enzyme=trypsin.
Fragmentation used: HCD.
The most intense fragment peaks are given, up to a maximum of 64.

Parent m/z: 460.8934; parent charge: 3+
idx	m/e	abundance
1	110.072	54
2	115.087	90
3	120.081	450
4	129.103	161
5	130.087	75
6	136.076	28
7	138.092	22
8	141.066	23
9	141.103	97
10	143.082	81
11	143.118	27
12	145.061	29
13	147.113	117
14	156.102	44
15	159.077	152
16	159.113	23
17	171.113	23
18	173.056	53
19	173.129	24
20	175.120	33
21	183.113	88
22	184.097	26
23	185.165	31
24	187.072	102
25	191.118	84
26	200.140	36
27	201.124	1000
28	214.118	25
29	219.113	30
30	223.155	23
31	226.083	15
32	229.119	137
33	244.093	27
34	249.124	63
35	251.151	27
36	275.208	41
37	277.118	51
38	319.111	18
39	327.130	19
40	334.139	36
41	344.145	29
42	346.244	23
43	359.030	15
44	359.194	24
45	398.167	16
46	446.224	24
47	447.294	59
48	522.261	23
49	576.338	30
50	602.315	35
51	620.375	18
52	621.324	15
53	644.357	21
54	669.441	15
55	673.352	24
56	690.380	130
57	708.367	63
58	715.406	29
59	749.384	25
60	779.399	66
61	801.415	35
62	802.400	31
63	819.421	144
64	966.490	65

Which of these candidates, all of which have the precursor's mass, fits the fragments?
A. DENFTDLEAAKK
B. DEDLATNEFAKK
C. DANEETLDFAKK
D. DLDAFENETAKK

It's D: DLDAFENETAKK. Matched b and y ions per candidate: 3 for A, 3 for B, 4 for C and 10 for D.

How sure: 0.99
Peaks accounted for:
120.081: immonium F
129.103: y1-H2O
130.087: y1-NH3
147.113: y1
159.077: internal-DA-CO
187.072: internal-DA
191.118: internal-AF-CO
200.140: internal-AK
201.124: a2
219.113: internal-AF
226.083: internal-EN-H2O
229.119: b2
244.093: internal-EN
249.124: internal-FE-CO
275.208: y2
277.118: internal-FE
334.139: internal-DAF
344.145: b3
346.244: y3
447.294: y4
576.338: y5
673.352: y6-NH3
690.380: y6
801.415: y7-H2O
802.400: y7-NH3
819.421: y7
966.490: y8